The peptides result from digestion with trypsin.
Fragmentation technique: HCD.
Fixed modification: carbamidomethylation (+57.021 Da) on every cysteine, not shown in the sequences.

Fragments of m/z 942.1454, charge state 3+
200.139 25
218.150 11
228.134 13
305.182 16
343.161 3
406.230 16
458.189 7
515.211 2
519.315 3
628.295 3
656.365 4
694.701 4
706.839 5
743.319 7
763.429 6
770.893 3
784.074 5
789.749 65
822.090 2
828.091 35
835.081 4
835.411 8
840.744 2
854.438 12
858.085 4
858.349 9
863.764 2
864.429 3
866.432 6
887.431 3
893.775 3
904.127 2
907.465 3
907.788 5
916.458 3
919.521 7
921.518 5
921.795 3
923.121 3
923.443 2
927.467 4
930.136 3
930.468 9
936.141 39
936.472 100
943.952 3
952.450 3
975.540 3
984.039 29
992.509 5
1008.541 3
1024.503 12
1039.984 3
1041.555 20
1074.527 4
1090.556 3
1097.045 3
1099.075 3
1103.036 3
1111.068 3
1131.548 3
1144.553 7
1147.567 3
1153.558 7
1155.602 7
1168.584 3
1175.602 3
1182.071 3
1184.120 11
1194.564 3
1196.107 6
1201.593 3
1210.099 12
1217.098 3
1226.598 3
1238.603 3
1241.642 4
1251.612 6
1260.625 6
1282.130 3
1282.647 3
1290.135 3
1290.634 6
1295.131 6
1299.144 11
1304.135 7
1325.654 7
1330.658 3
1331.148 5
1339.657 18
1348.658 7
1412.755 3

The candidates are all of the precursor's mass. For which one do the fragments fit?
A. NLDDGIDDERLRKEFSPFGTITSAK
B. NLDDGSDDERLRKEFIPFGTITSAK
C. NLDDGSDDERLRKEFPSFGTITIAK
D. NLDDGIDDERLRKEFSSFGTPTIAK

A

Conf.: 99%
Peak annotations: 936.472 precursor-NH3 3+; 936.141 precursor-H2O 3+; 828.091 y22 3+; 984.039 y17 2+; 200.139 a2; 1041.555 y18 2+; 1339.657 b24 2+; 406.230 y4; 305.182 y3; 228.134 b2; 1210.099 b21 2+; 1184.120 y21 2+; 218.150 y2; 1299.144 y23 2+; 858.349 b8; 835.411 b14 2+; 1153.558 b20 2+; 919.521 y16 2+; 1155.602 y11; 743.319 b7; 1144.553 b20-H2O 2+; 1304.135 b23 2+; 458.189 b4; 1260.625 b22 2+; 1290.634 y23-NH3 2+; 1251.612 b22-H2O 2+; 1295.131 b23-H2O 2+; 866.432 y23 3+; 1331.148 b24-NH3 2+; 921.518 y9; 706.839 b12 2+; 1241.642 y22 2+; 1074.527 b18 2+; 343.161 b3; 628.295 b6; 1290.135 y23-H2O 2+; 770.893 b13 2+; 1175.602 y21-NH3 2+; 519.315 y5; 1103.036 b19 2+; 1201.593 b21-NH3 2+; 1090.556 y19-NH3 2+; 1008.541 y10; 1330.658 b24-H2O 2+; 943.952 b16-NH3 2+; 975.540 y17-NH3 2+; 952.450 b16 2+; 1099.075 y19 2+; 1412.755 y13; 904.127 y24 3+; 515.211 b5